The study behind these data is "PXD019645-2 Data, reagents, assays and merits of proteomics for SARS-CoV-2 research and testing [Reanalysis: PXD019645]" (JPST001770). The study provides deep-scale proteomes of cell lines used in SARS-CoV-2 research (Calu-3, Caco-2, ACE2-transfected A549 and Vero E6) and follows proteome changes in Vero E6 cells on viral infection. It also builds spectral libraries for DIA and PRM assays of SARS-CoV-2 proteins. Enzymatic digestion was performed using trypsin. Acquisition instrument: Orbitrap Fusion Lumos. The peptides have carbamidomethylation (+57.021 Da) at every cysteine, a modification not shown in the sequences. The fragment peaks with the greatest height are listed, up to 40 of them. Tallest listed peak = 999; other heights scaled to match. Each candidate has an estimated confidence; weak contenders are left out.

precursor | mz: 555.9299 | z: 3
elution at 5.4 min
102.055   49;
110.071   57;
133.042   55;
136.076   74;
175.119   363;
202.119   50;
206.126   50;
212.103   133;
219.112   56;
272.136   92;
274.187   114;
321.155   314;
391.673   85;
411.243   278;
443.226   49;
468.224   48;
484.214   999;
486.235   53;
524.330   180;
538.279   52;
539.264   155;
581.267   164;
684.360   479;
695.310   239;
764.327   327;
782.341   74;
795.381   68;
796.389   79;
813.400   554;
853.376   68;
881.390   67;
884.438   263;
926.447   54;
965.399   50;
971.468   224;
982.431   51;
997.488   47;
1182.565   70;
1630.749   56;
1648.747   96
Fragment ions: 175.12 = y1+; 274.19 = y2+; 411.24 = y3+; 206.13 = y3++; 524.33 = y4+; 684.36 = y5+; 813.40 = y6+; 884.44 = y7+; 971.47 = y8+; 486.24 = y8++; 1182.57 = y10+; 272.14 = b2+; 484.21 = b4+; 581.27 = b5+; 695.31 = b6+; 782.34 = b7+; 391.67 = b7++; 853.38 = b8+; 764.33 = b7-H2O+; 965.40 = b9-NH3+; 212.10 = internal PN; 102.06 = immonium E; 110.07 = immonium H; 133.04 = immonium C(cam)
Sequences that fit:
1) RDPDPNSAECLHVR (confident, 99%)
Modifications: only the fixed ones
Formula: C67H108N24O24S
Calculated monoisotopic mass: 1664.7689 Da
Explained intensity: 79%
Bond coverage: 11 of 13
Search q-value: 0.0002
Measured neutral mass: 1664.768 Da
Stretches of unproven order: R1-D2, P3-D4